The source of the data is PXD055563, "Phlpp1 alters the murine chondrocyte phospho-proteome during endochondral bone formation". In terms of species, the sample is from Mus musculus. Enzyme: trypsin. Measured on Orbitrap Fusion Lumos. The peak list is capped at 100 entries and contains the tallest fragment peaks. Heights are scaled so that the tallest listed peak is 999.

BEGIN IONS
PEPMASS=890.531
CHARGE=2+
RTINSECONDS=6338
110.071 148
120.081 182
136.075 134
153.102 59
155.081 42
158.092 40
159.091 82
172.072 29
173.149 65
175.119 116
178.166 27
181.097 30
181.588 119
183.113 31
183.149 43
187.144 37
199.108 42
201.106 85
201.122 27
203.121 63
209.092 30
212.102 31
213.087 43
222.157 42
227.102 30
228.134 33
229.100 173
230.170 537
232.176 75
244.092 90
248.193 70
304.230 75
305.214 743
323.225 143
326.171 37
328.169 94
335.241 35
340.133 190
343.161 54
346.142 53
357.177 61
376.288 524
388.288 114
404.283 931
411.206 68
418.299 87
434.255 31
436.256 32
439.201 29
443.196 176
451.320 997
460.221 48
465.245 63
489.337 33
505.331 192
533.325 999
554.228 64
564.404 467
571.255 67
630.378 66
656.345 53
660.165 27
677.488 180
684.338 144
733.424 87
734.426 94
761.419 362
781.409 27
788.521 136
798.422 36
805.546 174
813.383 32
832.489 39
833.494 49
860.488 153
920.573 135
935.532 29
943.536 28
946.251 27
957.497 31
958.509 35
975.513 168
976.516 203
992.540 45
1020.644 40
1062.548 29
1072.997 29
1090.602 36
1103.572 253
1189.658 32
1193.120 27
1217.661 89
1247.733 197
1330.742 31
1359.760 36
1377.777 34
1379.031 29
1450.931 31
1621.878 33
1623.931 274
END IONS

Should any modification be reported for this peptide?
Yes, the peptide carries a TMTpro tag on the N-terminus and a TMTpro tag on K10.

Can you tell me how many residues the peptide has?
Length: 10 residues.

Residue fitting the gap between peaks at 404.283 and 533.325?
The gap equals 129.042 and corresponds to glutamate (E), which has a residue mass of 129.043.

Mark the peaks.
- 451.320: y1+ +K[TMTpro]
- 564.404: y2+ +L
- 677.488: y3+ +L
- 805.546: y4+ +Q
- 920.573: y5+ +D
- 1247.733: y8+ +PMV
- 404.283: b1+ +[TMTpro]-V
- 533.325: b2+ +E
- 630.378: b3+ +P
- 761.419: b4+ +M
- 860.488: b5+ +V
- 975.513: b6+ +D
- 1103.572: b7+ +Q
- 788.521: y4-NH3+
- 1359.760: y9-NH3+
- 957.497: b6-H2O+
- 376.288: a1+
- 505.331: a2+
- 733.424: a4+
- 832.489: a5+
- 199.108: int. EP-CO
- 201.106: int. PM-CO
- 209.092: int. EP-H2O
- 227.102: int. EP
- 229.100: int. PM
- 244.092: int. DQ
- 328.169: int. PMV
- 343.161: int. VDQ
- 346.142: int. MVD
- 357.177: int. DQL
- 443.196: int. PMVD
- 571.255: int. PMVDQ
- 684.338: int. PMVDQL
- 305.214: intact tag
- 976.516: b6+ isotope

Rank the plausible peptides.
  [TMTpro]-VEPMVDQLLK[TMTpro]: 0.99